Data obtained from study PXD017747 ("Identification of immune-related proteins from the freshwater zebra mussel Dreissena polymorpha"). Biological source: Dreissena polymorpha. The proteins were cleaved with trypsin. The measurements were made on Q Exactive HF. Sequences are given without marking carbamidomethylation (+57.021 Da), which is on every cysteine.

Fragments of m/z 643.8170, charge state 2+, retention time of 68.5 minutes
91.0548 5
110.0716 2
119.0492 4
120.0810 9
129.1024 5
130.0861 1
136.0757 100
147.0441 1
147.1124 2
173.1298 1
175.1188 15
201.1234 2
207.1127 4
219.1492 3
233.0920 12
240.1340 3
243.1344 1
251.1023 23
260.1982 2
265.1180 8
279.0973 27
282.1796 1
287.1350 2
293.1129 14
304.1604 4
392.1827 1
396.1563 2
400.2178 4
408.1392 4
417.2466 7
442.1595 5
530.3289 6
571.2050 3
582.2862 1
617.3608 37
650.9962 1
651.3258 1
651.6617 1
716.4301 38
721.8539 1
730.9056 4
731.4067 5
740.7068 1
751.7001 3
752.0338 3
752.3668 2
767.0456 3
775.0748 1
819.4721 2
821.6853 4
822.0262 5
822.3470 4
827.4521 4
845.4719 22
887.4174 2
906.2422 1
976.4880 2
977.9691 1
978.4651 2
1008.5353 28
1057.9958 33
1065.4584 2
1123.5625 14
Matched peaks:
imm Y	136.08
SL-CO internal	173.13
y1	175.12
SL internal	201.12
LE internal	243.13
a2	251.10
YE-CO internal	265.12
b2	279.10
y2-NH3	287.14
YE internal	293.11
y2	304.16
YEV internal	392.18
y3-NH3	400.22
DYE internal	408.14
y3	417.25
b3	442.16
y4	530.33
b4	571.21
y5	617.36
y6	716.43
y7	845.47
y8	1008.54
y9	1123.56
What it could be:
  YDYEVSLLER - 0.99
PTMs: none
Elemental formula: C58H87N13O20
Calculated monoisotopic mass: 1285.6190 Da
Precursor error: +0.3 ppm
Bond coverage: 9 of 9
Observed mass: 1285.619 Da
Order not shown by the fragments: none